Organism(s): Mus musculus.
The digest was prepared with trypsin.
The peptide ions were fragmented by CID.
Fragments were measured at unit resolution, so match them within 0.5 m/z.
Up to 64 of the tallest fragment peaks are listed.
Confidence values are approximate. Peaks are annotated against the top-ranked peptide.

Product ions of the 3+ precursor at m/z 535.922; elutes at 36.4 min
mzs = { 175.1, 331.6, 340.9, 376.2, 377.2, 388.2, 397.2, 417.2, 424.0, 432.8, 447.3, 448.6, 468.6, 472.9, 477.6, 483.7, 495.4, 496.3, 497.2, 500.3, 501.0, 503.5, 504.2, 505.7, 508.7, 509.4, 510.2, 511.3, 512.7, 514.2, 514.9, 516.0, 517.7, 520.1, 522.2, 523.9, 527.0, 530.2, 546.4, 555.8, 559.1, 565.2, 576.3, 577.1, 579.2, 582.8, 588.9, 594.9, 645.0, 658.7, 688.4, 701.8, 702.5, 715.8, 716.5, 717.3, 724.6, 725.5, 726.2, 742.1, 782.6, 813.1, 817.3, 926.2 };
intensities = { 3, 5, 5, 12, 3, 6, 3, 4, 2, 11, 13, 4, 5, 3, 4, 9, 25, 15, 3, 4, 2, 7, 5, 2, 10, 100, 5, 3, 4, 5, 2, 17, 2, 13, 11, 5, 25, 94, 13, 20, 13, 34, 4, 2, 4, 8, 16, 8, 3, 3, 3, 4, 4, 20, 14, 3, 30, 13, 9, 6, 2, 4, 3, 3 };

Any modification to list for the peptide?
Yes, the peptide has a TMT 6/10/11-plex tag on the N-terminus and carbamidomethylation on C8.

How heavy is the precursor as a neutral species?
The expression (m/z − 1.00728) × 3 evaluates to 1604.744 Da.

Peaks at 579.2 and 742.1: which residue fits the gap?
The gap is 162.9, which matches tyrosine (Y), residue mass 163.1.

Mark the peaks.
y1 175.1, y4 579.2, y5 742.1, y9^2+ 555.8, b6^2+ 432.8, b7^2+ 514.2, b10^2+ 716.5, a3 565.2, precursor-18^3+ 530.2

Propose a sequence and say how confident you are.
#1 (+229.16)-EHPSLAYC(+57.02)EDR (confidence 99%)

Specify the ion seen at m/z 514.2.
The identity of the m/z 514.2 peak is b7^2+: the first 7 residues (EHPSLAY), charge 2+.